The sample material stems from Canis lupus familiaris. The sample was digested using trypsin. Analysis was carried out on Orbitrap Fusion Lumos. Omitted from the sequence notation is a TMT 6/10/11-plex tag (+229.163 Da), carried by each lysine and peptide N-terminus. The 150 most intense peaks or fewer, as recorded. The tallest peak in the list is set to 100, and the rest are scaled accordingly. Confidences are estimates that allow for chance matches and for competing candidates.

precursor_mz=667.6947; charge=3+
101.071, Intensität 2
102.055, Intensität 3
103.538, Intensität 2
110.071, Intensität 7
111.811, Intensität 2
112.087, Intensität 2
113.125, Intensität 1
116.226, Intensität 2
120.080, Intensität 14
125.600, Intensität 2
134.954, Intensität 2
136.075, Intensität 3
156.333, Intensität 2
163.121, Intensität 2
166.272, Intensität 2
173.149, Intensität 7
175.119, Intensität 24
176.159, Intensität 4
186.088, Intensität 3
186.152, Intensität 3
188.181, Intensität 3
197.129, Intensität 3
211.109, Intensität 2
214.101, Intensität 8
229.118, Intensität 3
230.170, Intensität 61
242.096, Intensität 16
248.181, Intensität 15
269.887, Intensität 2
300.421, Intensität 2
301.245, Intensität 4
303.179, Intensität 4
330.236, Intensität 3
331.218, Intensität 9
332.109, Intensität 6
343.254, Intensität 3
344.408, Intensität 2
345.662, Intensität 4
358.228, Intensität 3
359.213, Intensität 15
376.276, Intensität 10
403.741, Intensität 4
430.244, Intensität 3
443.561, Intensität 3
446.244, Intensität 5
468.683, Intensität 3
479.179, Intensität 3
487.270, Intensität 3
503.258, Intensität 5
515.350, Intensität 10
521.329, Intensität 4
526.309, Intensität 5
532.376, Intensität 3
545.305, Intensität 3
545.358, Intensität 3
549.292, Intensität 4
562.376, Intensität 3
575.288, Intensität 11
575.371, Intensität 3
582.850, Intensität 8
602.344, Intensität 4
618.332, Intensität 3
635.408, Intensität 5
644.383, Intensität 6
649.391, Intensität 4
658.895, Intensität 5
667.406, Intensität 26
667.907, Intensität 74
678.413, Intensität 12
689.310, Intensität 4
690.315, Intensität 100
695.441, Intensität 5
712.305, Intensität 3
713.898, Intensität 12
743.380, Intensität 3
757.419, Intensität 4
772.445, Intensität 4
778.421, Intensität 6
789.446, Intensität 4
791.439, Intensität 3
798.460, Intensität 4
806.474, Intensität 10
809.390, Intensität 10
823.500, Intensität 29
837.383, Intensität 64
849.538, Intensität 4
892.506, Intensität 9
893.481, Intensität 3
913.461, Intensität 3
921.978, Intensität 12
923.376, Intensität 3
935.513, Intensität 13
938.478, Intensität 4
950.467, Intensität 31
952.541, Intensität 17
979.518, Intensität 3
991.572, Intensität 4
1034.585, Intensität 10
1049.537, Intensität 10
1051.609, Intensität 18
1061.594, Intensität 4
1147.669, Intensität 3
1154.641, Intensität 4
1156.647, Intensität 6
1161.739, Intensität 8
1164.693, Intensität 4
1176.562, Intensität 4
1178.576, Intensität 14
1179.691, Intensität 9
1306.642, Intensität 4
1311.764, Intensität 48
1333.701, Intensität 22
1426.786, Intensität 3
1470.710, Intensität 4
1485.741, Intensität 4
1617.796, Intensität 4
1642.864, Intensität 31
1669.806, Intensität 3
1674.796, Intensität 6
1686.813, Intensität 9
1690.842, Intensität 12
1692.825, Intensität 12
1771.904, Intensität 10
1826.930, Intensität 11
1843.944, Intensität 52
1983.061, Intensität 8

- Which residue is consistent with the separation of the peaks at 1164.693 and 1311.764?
  That is a gap of 147.071, so it matches phenylalanine (F) (residue mass 147.068).

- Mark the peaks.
  - 175.119: y1
- 532.376: y2
- 695.441: y3
- 823.500: y4
- 952.541: y5
- 1051.609: y6
- 526.309: y6++
- 1164.693: y7
- 582.850: y7++
- 1311.764: y8
- 1426.786: y9
- 713.898: y9++
- 778.421: y10++
- 1642.864: y11
- 359.213: b1
- 446.244: b2
- 575.288: b3
- 690.315: b4
- 837.383: b5
- 950.467: b6
- 1049.537: b7
- 1178.576: b8
- 1306.642: b9
- 515.350: y2-NH3
- 678.413: y3-NH3
- 806.474: y4-NH3
- 403.741: y4-NH3++
- 935.513: y5-NH3
- 1034.585: y6-NH3
- 1147.669: y7-NH3
- 331.218: a1
- 809.390: a5
- 211.109: internal VE-H2O
- 229.118: internal VE
- 332.109: internal SED
- 479.179: internal SEDF
- 521.329: internal YK
- 649.391: internal QYK
- 101.071: imm Q
- 102.055: imm E
- 112.087: imm R-NH3
- 120.080: imm F
- 136.075: imm Y
- 230.170: whole tag

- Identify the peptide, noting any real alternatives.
  ESEDFIVEQYKR (99%)

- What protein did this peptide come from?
  DNA replication licensing factor MCM6 (MCM6, A0A8C0NN33), residues 589 to 600.